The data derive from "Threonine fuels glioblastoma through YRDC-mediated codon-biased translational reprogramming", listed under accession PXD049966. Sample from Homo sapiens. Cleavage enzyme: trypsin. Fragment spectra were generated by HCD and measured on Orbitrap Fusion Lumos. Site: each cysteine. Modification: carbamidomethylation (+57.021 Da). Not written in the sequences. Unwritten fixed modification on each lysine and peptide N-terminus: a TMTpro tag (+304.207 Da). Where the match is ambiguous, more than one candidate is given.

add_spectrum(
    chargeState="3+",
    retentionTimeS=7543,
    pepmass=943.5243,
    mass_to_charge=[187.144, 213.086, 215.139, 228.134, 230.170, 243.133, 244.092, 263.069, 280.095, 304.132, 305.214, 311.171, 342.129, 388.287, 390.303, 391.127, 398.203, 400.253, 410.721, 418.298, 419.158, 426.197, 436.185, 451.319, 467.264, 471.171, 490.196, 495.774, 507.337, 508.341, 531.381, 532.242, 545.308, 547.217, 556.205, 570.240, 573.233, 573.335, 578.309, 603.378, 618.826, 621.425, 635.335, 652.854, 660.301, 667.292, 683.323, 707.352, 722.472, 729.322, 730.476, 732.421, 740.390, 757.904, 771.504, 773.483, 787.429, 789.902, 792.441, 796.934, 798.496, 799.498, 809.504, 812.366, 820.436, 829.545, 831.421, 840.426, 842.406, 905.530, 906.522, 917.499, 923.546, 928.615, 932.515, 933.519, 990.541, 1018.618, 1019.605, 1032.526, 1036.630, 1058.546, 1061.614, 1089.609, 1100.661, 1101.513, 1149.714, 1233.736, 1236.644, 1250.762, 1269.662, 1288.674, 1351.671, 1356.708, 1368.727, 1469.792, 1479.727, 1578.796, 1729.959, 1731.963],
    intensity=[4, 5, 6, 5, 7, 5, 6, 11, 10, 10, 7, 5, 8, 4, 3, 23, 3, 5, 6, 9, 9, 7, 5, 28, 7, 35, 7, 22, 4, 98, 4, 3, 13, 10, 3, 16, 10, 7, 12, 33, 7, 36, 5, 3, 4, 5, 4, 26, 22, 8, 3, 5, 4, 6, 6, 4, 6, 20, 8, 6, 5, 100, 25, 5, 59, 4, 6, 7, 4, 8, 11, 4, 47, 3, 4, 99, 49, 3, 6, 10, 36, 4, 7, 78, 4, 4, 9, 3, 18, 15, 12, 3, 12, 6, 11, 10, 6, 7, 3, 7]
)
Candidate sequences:
  GTDELLGVM(ox)DQVTIINSTLGK, near certain, 99%
Modifications: oxidation on M9
Chemical formula: C110[13C]14H212N26[15N]4O41S
Explained intensity: 60%
Cleavages seen: 18 of 20
Protein's organism: Homo sapiens
Observed mass: 2827.551 Da
Order not shown by the fragments: G1-D3
Annotated peaks: int TI-CO 187.144 | int TI 215.139 | int QV 228.134 | int EL 243.133 | int DQ 244.092 | int M(ox)D 263.069 | int GVM(ox) 304.132 | whole tag 305.214 | int M(ox)DQ 391.127 | int GVM(ox)D 419.158 | y1 451.319 | int VM(ox)DQ 490.196 | y2 508.341 | b3 578.309 | y3 621.425 | b4 707.352 | y4 722.472 | a5 792.441 | y5 809.504 | b5 820.436 | y6-H2O 905.530 | y6-NH3 906.522 | y6 923.546 | b6 933.519 | b7 990.541 | y7-H2O 1018.618 | y7-NH3 1019.605 | y7 1036.630 | y17²⁺ 1061.614 | b8 1089.609 | y8 1149.714 | y9-NH3 1233.736 | b9 1236.644 | y9 1250.762 | b10 1351.671 | b11 1479.727 | b12 1578.796